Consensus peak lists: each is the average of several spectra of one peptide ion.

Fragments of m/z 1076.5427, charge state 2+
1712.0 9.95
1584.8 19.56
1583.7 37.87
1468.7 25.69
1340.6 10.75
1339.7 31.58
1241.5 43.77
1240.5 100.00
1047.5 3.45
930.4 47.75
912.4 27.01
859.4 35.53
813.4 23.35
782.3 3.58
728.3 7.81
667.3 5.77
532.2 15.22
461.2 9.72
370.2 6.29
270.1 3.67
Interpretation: ALAGQKDEVYFAANAAAQASR 0.90
Modifications: none
Molecular formula: C93H146N28O31
Theoretical neutral mass: 2151.0709 Da
Intensity explained: 95%
Cleavages seen: 9 of 20
Residues the ladder does not order: A1-Q5, Y10-F11, A13-A16, Q18-R21
Annotation:
1712.0 9.95 (y16)
1584.8 19.56 (y15 isotope)
1583.7 37.87 (y15)
1468.7 25.69 (y14)
1340.6 10.75 (y13 isotope)
1339.7 31.58 (y13)
1241.5 43.77 (y12 isotope)
1240.5 100.00 (y12)
1047.5 3.45 (a10)
930.4 47.75 (y10)
912.4 27.01 (b9 or y10-H2O)
859.4 35.53 (y9)
813.4 23.35 (b8)
782.3 3.58 (unassigned)
728.3 7.81 (unassigned)
667.3 5.77 (b7-NH3)
532.2 15.22 (y5)
461.2 9.72 (y4)
370.2 6.29 (unassigned)
270.1 3.67 (unassigned)

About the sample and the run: The sample is from Zea mays. Peptides were fragmented with HCD. Fragments were measured at unit resolution, so match them within 0.5 m/z.